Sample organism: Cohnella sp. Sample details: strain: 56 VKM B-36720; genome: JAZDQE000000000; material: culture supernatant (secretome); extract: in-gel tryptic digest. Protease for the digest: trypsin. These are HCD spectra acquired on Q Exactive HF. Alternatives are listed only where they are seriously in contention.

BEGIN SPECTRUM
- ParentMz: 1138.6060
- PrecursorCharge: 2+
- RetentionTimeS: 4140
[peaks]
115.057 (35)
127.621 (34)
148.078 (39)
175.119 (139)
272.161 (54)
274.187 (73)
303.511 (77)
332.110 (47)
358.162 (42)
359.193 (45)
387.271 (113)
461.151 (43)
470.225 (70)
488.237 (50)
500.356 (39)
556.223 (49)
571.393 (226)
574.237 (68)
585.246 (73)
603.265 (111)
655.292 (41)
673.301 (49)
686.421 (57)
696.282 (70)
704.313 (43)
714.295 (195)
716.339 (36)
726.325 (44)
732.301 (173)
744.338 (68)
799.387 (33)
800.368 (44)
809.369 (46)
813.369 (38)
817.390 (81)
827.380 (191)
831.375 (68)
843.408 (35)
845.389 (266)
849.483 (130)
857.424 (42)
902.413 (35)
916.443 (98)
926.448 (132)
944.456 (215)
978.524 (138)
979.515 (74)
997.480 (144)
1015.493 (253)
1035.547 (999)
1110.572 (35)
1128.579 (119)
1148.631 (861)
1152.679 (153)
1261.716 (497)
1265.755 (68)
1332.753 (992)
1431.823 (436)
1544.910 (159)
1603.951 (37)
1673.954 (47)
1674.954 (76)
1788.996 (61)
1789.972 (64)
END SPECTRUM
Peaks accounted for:
* 175.12 = y1
* 272.16 = b3
* 274.19 = y2
* 332.11 = internal-SED
* 358.16 = internal-DEL
* 359.19 = b4
* 387.27 = y3
* 461.15 = internal-SEDE
* 470.23 = b5-18
* 488.24 = b5
* 500.36 = y4
* 571.39 = y5
* 585.25 = b6-18
* 603.27 = b6
* 686.42 = y6
* 704.31 = a7
* 714.30 = b7-18
* 732.30 = b7
* 817.39 = a8
* 827.38 = b8-18
* 845.39 = b8
* 849.48 = y7
* 926.45 = b9-18
* 944.46 = b9
* 978.52 = y8
* 997.48 = b10-18
* 1015.49 = b10
* 1035.55 = y9
* 1110.57 = b11-18
* 1128.58 = b11
* 1148.63 = y10
* 1261.72 = y11
* 1332.75 = y12
* 1431.82 = y13
* 1544.91 = y14
* 1673.95 = y15
* 1674.95 = y15 isotope
Sequence: TGLSEDELVAIIGEYDALLVR
How sure: almost certain, 99%
Modified residues: none
Elemental formula: C101H166N24O35
Intensity explained: 83%
Neutral mass: 2275.197 Da
Order not shown by the fragments: T1-L3